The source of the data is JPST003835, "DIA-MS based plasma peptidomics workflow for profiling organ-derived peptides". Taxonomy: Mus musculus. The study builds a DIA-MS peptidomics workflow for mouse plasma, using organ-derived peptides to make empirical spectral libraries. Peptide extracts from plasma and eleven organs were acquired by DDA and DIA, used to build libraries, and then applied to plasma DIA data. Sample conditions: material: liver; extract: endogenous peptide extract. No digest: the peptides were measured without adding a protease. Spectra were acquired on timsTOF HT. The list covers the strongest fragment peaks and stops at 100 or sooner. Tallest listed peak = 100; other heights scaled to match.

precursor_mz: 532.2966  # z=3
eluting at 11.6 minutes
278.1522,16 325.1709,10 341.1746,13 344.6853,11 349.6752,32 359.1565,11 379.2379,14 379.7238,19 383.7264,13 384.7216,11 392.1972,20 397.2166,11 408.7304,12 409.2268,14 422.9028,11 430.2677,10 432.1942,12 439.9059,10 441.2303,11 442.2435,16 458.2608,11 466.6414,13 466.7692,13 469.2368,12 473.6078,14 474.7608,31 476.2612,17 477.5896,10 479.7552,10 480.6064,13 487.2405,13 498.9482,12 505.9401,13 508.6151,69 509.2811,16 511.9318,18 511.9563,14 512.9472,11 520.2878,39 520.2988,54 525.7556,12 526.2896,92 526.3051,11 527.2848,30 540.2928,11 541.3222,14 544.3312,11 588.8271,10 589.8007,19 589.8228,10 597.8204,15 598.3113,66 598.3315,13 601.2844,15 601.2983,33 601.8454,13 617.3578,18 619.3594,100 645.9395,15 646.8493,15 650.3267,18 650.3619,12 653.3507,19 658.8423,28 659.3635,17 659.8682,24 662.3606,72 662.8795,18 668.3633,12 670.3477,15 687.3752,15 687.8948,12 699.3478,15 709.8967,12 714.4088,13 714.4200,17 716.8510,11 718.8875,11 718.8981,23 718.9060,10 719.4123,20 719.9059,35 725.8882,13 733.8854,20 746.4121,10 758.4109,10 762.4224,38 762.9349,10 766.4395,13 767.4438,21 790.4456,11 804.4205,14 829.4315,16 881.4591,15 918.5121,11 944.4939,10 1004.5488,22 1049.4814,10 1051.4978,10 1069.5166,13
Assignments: {"278.1522": "y2+ +MK", "392.1972": "y3+ +N", "520.2878": "y4+ +K", "619.3594": "y5+ +V", "766.4395": "y6+ +F", "881.4591": "y7+ +D", "441.2303": "y7++", "598.3113": "y10++ +KGE", "662.3606": "y11++ +K", "718.8981": "y12++ +I", "762.4224": "y13++ +S", "508.6151": "y13+++", "714.4200": "b7+", "829.4315": "b8+ +D", "659.3635": "b12++", "525.7556": "y9-NH3++", "589.8007": "y10-NH3++", "653.3507": "y11-H2O++", "709.8967": "y12-H2O++", "479.7552": "b9-H2O++", "650.3619": "b12-H2O++", "526.2896": "prec-H2O+++", "659.8682": "b12++ isotope"}
Assignment: ASIKKGEDFVKNMK (99%)
Molecular formula: C70H119N19O21S; Mass error: +8.2 ppm; Cleavages seen: 10 of 13; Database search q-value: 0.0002; From protein: Malate dehydrogenase, mitochondrial (Mdh2, P08249); Location: 325-338; Neutral mass: 1593.868 Da